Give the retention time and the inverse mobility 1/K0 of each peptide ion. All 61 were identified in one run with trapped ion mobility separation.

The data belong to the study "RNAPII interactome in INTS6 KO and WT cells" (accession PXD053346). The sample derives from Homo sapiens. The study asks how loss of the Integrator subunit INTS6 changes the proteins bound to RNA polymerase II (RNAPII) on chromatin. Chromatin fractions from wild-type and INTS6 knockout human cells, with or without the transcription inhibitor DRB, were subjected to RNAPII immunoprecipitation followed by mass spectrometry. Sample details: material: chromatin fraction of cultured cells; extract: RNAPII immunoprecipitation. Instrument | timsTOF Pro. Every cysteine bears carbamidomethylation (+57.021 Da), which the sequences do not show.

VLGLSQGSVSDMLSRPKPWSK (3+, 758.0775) RT 29.3 min; 1/K0 = 0.961
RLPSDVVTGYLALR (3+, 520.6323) RT 31.4 min; 1/K0 = 0.833
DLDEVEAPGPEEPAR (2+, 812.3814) RT 19.6 min; 1/K0 = 0.984
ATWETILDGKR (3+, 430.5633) RT 26.3 min; 1/K0 = 0.718
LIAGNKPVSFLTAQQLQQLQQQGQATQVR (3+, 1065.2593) RT 31.3 min; 1/K0 = 1.063
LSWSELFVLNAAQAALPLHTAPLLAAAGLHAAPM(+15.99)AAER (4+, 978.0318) RT 42.8 min; 1/K0 = 1.186
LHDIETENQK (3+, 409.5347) RT 7.4 min; 1/K0 = 0.695
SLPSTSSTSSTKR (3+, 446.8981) RT 6.7 min; 1/K0 = 0.751
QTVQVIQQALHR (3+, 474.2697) RT 20.9 min; 1/K0 = 0.752
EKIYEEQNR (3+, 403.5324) RT 7.4 min; 1/K0 = 0.714
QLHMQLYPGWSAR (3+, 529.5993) RT 26.6 min; 1/K0 = 0.808
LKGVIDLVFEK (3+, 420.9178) RT 31.6 min; 1/K0 = 0.777
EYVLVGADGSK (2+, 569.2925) RT 18.5 min; 1/K0 = 0.860
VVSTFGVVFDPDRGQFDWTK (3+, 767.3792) RT 37.3 min; 1/K0 = 0.914
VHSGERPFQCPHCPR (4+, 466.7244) RT 8.8 min; 1/K0 = 0.794
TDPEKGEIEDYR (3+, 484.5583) RT 12.6 min; 1/K0 = 0.768
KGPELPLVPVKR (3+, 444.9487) RT 19.4 min; 1/K0 = 0.778
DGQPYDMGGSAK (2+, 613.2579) RT 12.7 min; 1/K0 = 0.849
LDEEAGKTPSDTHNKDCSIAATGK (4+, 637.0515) RT 9.0 min; 1/K0 = 0.852
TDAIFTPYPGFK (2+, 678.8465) RT 31.0 min; 1/K0 = 0.958
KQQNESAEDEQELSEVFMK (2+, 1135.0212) RT 26.9 min; 1/K0 = 1.183
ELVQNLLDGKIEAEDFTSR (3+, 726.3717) RT 34.7 min; 1/K0 = 0.872
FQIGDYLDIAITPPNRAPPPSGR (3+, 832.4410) RT 38.0 min; 1/K0 = 0.938
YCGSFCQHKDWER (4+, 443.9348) RT 12.9 min; 1/K0 = 0.759
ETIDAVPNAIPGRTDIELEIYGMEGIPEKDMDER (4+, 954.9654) RT 37.4 min; 1/K0 = 1.025
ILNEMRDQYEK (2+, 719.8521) RT 14.5 min; 1/K0 = 0.972
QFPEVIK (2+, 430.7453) RT 21.5 min; 1/K0 = 0.833
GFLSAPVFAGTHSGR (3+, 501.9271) RT 26.8 min; 1/K0 = 0.863
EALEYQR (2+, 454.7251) RT 11.3 min; 1/K0 = 0.775
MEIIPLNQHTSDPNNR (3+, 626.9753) RT 21.9 min; 1/K0 = 0.837
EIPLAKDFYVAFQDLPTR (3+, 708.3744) RT 42.1 min; 1/K0 = 0.866
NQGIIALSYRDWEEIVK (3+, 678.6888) RT 37.9 min; 1/K0 = 0.866
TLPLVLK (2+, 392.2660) RT 26.6 min; 1/K0 = 0.795
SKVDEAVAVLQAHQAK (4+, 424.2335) RT 19.8 min; 1/K0 = 0.774
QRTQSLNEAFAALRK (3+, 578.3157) RT 21.2 min; 1/K0 = 0.844
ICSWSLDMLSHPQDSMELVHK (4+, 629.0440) RT 33.2 min; 1/K0 = 0.866
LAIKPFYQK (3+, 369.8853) RT 20.3 min; 1/K0 = 0.748
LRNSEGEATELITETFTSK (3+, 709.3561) RT 30.2 min; 1/K0 = 0.865
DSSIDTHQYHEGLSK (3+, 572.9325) RT 11.6 min; 1/K0 = 0.834
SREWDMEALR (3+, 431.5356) RT 20.9 min; 1/K0 = 0.742
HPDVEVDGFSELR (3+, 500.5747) RT 23.7 min; 1/K0 = 0.804
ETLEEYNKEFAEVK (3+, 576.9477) RT 22.4 min; 1/K0 = 0.845
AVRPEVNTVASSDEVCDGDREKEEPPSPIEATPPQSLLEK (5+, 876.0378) RT 24.7 min; 1/K0 = 0.997
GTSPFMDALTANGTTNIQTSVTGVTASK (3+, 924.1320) RT 35.0 min; 1/K0 = 1.063
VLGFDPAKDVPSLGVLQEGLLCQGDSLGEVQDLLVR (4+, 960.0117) RT 42.8 min; 1/K0 = 1.125
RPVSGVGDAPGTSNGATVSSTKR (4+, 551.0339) RT 9.5 min; 1/K0 = 0.839
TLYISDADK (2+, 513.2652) RT 15.6 min; 1/K0 = 0.838
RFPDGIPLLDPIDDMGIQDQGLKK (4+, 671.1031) RT 39.0 min; 1/K0 = 0.907
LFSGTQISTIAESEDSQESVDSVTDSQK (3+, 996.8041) RT 29.7 min; 1/K0 = 1.046
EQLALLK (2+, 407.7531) RT 21.3 min; 1/K0 = 0.801
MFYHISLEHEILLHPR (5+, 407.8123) RT 27.8 min; 1/K0 = 0.760
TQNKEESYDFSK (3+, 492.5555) RT 10.7 min; 1/K0 = 0.765
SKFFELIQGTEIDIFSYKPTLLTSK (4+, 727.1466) RT 42.7 min; 1/K0 = 0.965
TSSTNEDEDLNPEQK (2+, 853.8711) RT 11.6 min; 1/K0 = 1.017
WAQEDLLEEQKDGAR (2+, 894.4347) RT 20.3 min; 1/K0 = 1.128
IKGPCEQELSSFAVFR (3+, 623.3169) RT 30.2 min; 1/K0 = 0.806
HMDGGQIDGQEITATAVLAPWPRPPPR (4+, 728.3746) RT 31.3 min; 1/K0 = 0.995
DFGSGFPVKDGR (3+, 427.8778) RT 20.0 min; 1/K0 = 0.720
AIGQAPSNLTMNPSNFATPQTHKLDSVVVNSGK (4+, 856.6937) RT 27.5 min; 1/K0 = 1.017
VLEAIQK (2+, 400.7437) RT 13.0 min; 1/K0 = 0.736
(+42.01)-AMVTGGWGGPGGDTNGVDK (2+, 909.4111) RT 30.4 min; 1/K0 = 1.110